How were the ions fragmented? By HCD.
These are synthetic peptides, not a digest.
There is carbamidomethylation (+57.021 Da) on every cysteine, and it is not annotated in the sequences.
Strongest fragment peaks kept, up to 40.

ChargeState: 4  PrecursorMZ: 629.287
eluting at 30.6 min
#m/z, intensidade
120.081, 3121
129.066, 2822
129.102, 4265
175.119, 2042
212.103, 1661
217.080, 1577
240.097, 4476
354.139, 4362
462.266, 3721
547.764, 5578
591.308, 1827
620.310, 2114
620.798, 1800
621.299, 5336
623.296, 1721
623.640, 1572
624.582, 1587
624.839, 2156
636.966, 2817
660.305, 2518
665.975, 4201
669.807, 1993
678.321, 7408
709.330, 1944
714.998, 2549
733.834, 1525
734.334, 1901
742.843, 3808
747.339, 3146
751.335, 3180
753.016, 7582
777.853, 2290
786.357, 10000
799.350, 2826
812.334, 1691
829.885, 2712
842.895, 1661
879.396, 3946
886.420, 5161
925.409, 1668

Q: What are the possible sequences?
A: EQNFSHSISENFSKQCESTVR
Confidence in the match: 99%

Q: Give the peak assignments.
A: 175.119 [y1], 462.266 [y4], 591.308 [y5], 751.335 [y6], 879.396 [y7], 547.764 [y9^2], 621.299 [y10^2], 678.321 [y11^2], 742.843 [y12^2], 786.357 [y13^2], 842.895 [y14^2], 886.420 [y15^2], 636.966 [y16^3], 665.975 [y17^3], 714.998 [y18^3], 753.016 [y19^3], 669.807 [y11-17^2], 733.834 [y12-18^2], 734.334 [y12-17^2], 777.853 [y13-17^2], 240.097 [b2-18], 354.139 [b3-18], 812.334 [b7-18], 925.409 [b8-18], 217.080 [int SE], 120.081 [F immonium]

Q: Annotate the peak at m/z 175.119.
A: m/z 175.119 represents y1, namely the last residue (R), charge 1+.

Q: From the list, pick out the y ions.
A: y1, y4, y5, y6, y7, y9, y10, y11, y12, y13, y14, y15, y16, y17, y18 and y19.